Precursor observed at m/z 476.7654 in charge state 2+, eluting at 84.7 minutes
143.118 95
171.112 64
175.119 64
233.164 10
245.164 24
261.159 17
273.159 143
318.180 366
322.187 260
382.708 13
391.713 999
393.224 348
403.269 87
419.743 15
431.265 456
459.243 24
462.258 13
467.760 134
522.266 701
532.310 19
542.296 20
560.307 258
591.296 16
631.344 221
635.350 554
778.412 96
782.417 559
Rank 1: GLFLEAFR
Posterior probability: 99%
Modified residues: none; Intensity explained: 96%; Backbone bonds with an ion: 6 of 7; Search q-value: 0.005; Measured neutral mass: 951.516 Da; Termini: one end was not made by the enzyme; Order taken from the database: G1-L2
Peaks accounted for: a2 143.118, b2 171.112, y1 175.119, LF-CO internal 233.164, LF internal 261.159, b3 318.180, y2 322.187, y6-H2O²⁺ 382.708, y6²⁺ 391.713, y3 393.224, a4 403.269, b4 431.265, p-H2O²⁺ 467.760, y4 522.266, a5 532.310, b5-H2O 542.296, b5 560.307, b6 631.344, y5 635.350, b7 778.412, y6 782.417

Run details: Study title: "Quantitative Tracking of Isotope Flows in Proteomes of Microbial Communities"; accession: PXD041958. Conditions of this sample: organism: acid mine drainage microbial community; material: biofilm; time: time point 0; setting: laboratory bioreactor, 40 °C, aerobic. Proteins were cut into peptides with trypsin. The spectra come from LTQ Orbitrap Velos, and fragmentation was by CID.